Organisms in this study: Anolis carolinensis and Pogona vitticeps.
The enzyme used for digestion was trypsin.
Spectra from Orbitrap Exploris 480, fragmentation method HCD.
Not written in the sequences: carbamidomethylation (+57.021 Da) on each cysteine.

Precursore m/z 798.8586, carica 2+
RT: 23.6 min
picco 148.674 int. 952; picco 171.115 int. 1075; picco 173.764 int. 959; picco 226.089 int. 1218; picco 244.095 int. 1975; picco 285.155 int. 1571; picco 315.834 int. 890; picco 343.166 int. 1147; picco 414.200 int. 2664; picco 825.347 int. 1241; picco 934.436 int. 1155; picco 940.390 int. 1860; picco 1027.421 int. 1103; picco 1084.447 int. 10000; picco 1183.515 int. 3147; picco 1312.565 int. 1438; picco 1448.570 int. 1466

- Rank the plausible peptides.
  {"VANEVGSDTCSCAVK": "99%"}

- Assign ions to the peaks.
  y(7) at 825.347; y(8) at 940.390; y(9) at 1027.421; y(10) at 1084.447; y(11) at 1183.515; y(12) at 1312.565; b(2) at 171.115; b(3) at 285.155; b(4) at 414.200; internal NE at 244.095

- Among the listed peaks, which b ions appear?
  b2, b3 and b4.

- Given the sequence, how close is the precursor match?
  Calc. m/z 798.8533, error +6.7 ppm.

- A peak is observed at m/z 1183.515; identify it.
  m/z 1183.515 = y(11); the last 11 residues (VGSDTCSCAVK), charge 1+.

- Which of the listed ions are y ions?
  y7, y8, y9, y10, y11 and y12.